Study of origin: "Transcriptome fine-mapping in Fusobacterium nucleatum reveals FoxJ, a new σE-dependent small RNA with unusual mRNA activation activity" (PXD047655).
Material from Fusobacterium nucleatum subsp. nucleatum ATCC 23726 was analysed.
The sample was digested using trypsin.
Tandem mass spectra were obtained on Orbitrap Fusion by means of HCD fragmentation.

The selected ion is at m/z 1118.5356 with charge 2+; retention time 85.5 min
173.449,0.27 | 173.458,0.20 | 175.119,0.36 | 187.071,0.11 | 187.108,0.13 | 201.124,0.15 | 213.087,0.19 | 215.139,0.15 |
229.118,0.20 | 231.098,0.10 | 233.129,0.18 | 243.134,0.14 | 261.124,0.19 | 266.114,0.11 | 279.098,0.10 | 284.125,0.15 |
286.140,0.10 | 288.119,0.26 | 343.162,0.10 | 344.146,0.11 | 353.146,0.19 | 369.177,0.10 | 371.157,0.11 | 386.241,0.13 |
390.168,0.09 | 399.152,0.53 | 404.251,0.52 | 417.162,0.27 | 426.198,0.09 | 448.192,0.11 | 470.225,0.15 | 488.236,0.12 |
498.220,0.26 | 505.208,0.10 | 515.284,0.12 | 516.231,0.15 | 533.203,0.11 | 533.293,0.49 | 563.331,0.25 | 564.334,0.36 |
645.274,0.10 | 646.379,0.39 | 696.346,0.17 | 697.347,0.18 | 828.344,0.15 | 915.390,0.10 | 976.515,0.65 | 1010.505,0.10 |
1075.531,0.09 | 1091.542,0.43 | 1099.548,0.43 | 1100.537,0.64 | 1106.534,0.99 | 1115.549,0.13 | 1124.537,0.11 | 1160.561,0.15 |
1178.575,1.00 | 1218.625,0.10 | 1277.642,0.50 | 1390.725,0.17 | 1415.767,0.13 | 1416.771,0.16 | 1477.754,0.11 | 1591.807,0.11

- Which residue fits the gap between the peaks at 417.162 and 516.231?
  The residue mass of valine (V) is 99.068, which matches the gap of 99.069.

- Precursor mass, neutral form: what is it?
  Taking the proton mass 1.00728 off the m/z and then multiplying by 2 gives 2235.057 Da.

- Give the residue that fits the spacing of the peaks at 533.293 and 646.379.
  Subtraction gives 113.086, which matches the residue mass of leucine or isoleucine (L/I) (113.084).

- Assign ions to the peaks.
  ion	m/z
y4	404.25
y5	533.29
y6	646.38
y9	976.52
y10	1091.54
y11	1178.58
y12	1277.64
y13	1390.73
y14	1477.75
y15	1591.81
b2	231.10
b4	417.16
b5	516.23
b6	645.27
y4-H2O	386.24
y5-H2O	515.28
y11-H2O	1160.56
b2-H2O	213.09
b3-H2O	284.13
b4-H2O	399.15
b5-H2O	498.22
b8-H2O	828.34
a5	488.24
AD internal	187.07
VS internal	187.11
SL internal	201.12
IE-CO internal	215.14
VE internal	229.12
IE internal	243.13
ADV internal	286.14
TAD internal	288.12
VEN internal	343.16
DVE internal	344.15

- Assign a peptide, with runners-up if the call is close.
  ETADVENSLVSN[+0.9840]GC[+57.0215]IIEGTVK [confident]

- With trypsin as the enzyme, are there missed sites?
  Count: 0.

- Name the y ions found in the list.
  y4, y5, y6, y9, y10, y11, y12, y13, y14 and y15.